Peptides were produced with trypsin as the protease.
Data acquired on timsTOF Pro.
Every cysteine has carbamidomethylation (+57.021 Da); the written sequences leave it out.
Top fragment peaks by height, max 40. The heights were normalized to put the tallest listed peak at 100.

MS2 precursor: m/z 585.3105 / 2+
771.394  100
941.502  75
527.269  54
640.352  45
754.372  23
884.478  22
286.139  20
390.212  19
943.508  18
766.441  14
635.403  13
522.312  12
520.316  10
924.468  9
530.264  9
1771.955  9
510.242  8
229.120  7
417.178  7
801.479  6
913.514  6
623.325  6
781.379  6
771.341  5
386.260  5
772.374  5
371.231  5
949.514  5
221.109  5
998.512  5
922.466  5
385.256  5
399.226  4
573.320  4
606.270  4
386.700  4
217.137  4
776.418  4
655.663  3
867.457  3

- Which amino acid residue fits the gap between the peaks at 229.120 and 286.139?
  The gap is 57.019, which matches glycine (G), residue mass 57.021.

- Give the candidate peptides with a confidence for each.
  1. DIGIMIHNTR (99%)

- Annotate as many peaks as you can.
  229.120 b2 | 286.139 b3 | 371.231 a4 | 390.212 y3 | 399.226 b4 | 510.242 y4-NH3 | 527.269 y4 | 530.264 b5 | 623.325 y5-NH3 | 640.352 y5 | 754.372 y6-NH3 | 771.394 y6 | 867.457 y7-NH3 | 884.478 y7 | 924.468 y8-NH3 | 941.502 y8

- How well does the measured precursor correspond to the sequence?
  Taking 585.3084 as the calculated m/z, the error equals +3.6 ppm.

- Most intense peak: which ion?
  The m/z 771.394 peak is y6, meaning the last 6 residues (MIHNTR), charge 1+.

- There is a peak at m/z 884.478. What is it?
  You are looking at y7 at m/z 884.478, which corresponds to the last 7 residues (IMIHNTR), charge 1+.